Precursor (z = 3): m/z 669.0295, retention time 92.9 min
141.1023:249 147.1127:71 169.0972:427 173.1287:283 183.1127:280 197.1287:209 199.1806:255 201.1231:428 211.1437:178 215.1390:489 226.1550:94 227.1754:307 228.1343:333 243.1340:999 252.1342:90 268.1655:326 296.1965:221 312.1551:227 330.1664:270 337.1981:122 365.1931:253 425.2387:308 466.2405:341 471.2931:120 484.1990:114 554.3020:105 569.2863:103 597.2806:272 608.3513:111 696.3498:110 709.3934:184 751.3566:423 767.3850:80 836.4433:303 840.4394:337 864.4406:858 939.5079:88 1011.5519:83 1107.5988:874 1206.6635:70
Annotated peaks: y1 = 147.1127; y2-H2O = 226.1550; b3 = 228.1343; internal VPA = 268.1655; internal IES-H2O = 312.1551; internal IES = 330.1664; internal HGGI = 365.1931; y5 = 471.2931; y11^2+ = 554.3020; y6 = 608.3513; y7 = 709.3934; y8 = 840.4394; y9 = 939.5079; y11 = 1107.5988; y12 = 1206.6635
Proposed sequence: GGIESLLEVPAVMTHGGIPK - very likely
Modified residues: none | Molecular formula: C89H149N23O27S | Precursor error: -2.4 ppm | Explained intensity: 31% | Backbone bonds with an ion: 9 of 19 | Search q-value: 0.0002 | Source protein: Cystathionine gamma-lyase (CYS3, P31373) | Protein positions: 337-356 | Precursor neutral mass: 2004.067 Da | Specificity: one end was not made by the enzyme

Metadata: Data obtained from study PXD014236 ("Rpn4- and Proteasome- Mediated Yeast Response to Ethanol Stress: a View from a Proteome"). The sample was prepared from Saccharomyces cerevisiae. Conditions of this sample: medium: YPD. Proteins were proteolysed with trypsin. Spectrometer: Q Exactive HF.